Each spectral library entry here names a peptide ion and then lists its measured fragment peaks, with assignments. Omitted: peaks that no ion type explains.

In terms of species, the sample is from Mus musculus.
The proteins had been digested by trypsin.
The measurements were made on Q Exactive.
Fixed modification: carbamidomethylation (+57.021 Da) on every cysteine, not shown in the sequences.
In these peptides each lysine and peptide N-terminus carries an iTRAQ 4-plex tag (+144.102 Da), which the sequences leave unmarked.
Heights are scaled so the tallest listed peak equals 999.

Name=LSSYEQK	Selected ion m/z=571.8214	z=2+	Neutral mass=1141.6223
ProductMz,Relative,assignment
101.071,18,immonium Q
136.076,95,immonium Y
145.108,737,intact tag
223.107,36,int. SY-CO
230.198,222,a1
240.097,16,int. EQ-H2O
251.102,34,int. SY
258.108,18,int. EQ
258.193,260,b1
265.117,15,int. YE-CO
291.215,863,y1
293.114,44,int. YE
320.125,43,int. SSY-H2O
327.216,17,b2-H2O
338.134,27,int. SSY
345.225,86,b2
380.145,19,int. SYE
401.263,192,y2-H2O
402.247,445,y2-NH3
404.263,55,a3
414.247,170,b3-H2O
419.274,409,y2
421.171,21,int. YEQ
432.257,184,b3
467.178,54,int. SSYE
530.306,199,y3-H2O
548.317,327,y3
562.814,124,precursor-H2O(2+)
563.308,85,precursor-NH3(2+)
567.326,138,a4
577.310,152,b4-H2O
595.320,86,b4
694.353,23,y4-NH3
696.370,32,a5
706.354,24,b5-H2O
711.380,282,y4
724.364,244,b5
780.402,40,y5-H2O
781.388,19,y5-NH3
798.413,346,y5
824.428,20,a6
852.422,79,b6
867.433,124,y6-H2O
868.423,80,y6-NH3
885.444,999,y6
Match confidence: 90%

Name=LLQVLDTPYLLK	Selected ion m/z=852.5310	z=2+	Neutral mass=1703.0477
ProductMz,Relative,assignment
136.076,71,immonium Y
145.108,531,intact tag
200.139,48,int. QV-CO
201.123,42,int. LD-CO
217.082,46,int. DT
228.134,83,int. QV
229.118,38,int. LD
230.198,228,a1
233.128,149,int. PY-CO
242.150,106,int. LQ
258.193,454,b1
261.123,215,int. PY
291.215,778,y1
312.155,43,int. LDT-H2O
330.165,36,int. LDT
341.218,66,int. LQV
343.282,38,a2
344.160,27,int. TPY-H2O
362.171,72,int. TPY
371.278,289,b2
374.207,204,int. PYL
404.299,650,y2
471.341,216,a3
475.255,48,int. TPYL
477.197,43,int. DTPY
487.292,30,int. PYLL
499.336,999,b3
517.384,363,y3
570.410,90,a4
598.405,405,b4
680.447,96,y4
711.490,98,b5
777.500,600,y5
826.517,190,b6
860.543,28,y6-H2O
878.548,279,y6
909.554,57,b7-H2O
927.563,63,b7
975.560,28,y7-H2O
993.574,109,y7
1106.658,137,y8
1205.725,51,y9
Match confidence: 99%